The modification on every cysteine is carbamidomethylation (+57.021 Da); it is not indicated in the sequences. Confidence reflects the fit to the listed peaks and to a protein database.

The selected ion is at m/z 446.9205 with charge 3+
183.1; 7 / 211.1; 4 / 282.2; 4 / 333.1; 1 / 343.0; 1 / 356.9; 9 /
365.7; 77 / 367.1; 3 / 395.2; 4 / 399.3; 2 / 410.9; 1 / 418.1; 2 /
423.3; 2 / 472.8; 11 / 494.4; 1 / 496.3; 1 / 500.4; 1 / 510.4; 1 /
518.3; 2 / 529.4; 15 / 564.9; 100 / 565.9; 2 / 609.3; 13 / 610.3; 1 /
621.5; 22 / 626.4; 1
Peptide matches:
1. PLAIVDQRPSSR, probability 99%
PTMs: none
Molecular formula: C57H99N19O18
Precursor mass error: -1.4 ppm
Matched intensity: 93%
Bond coverage: 6 of 11
Neutral mass: 1337.740 Da
Peptide ends: one end was not made by the enzyme
Peak identities: y6^2 (365.7); y7^2 (423.3); y8^2 (472.8); y9^2 (529.4); y10^2 (564.9); y11^2 (621.5); b2 (211.1); b3 (282.2); b4 (395.2); b6 (609.3); y6-H2O^2 (356.9); a2 (183.1); b6 iso1 (610.3)

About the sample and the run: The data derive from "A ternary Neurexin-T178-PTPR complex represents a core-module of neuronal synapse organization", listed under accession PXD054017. The study covers Mus musculus and Rattus norvegicus. Sample details: material: brain membrane fraction; treatment: affinity purification with anti-NXPH3; method: Orbitrap Elite, CID top10. Digestion enzyme: trypsin. Precursor fragmentation: CID. Low-resolution MS/MS; allow 0.5 m/z on fragment masses.